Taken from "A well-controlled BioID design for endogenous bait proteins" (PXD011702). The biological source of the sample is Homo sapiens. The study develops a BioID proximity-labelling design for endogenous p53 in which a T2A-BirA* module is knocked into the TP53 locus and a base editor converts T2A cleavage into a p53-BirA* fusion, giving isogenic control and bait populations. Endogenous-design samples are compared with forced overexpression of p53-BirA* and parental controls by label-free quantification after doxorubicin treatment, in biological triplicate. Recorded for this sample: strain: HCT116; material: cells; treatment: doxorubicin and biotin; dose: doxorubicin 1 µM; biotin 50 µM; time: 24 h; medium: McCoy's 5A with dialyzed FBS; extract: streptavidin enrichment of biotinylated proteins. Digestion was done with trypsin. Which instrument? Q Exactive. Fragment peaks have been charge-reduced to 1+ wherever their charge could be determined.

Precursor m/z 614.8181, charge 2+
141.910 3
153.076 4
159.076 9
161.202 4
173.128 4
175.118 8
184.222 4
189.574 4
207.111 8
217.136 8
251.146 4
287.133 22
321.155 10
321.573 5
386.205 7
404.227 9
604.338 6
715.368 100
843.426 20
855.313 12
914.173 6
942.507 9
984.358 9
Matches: {"SAQVQPVDGATR": 0.99}
Molecular formula: C50H85N17O19
Calculated monoisotopic mass: 1227.6208 Da
Precursor mass error: +0.7 ppm
Explained intensity: 67%
Backbone bonds with an ion: 6 of 11
Protein: UPF0488 protein C8orf33 (C8orf33, Q9H7E9)
Specificity: one end was not made by the enzyme
Stretches of unproven order: S1-A2, P6-D8, G9-T11
Assigned peaks: y7 (715.368) | b3 (287.133) | y8 (843.426) | y9 (942.507) | y4 (404.227) | b2 (159.076) | y1 (175.118) | b4 (386.205)